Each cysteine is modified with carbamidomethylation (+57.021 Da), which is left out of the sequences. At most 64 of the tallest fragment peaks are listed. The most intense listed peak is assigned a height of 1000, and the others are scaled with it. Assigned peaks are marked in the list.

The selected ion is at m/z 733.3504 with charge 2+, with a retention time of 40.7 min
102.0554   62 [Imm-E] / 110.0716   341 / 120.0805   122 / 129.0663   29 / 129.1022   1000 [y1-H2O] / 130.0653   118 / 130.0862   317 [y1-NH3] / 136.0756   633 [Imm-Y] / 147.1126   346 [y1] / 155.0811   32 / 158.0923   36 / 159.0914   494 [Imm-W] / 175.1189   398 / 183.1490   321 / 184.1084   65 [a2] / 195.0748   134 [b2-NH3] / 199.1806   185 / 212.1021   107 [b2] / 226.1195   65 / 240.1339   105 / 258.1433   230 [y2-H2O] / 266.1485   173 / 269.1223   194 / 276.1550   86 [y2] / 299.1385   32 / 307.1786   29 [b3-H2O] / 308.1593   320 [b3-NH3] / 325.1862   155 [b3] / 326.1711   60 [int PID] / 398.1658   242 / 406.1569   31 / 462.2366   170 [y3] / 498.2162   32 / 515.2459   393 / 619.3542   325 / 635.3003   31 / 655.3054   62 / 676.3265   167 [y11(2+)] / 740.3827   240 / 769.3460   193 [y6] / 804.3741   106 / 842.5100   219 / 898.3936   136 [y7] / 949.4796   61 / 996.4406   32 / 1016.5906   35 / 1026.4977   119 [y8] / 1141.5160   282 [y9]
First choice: NPIDKEGSYWEK (confidence 0.99)
Modified residues: none
Elemental formula: C66H96N16O22
Bond coverage: 9 of 11
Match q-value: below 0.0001
Order not shown by the fragments: G7-Y9

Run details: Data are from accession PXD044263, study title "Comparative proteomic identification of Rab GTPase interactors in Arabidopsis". The sample under study is from Arabidopsis thaliana. Sample details: strain: Col-0; material: roots; treatment: naphthyl acetic acid; dose: 5 µM; time: 3 days after treatment (17 days growth); medium: 0.3x Murashige and Skoog, 1% sucrose, liquid; extract: anti-GFP co-immunoprecipitation of crosslinked microsomes. Protease for the digest: trypsin. Mass spectrometer: Q Exactive.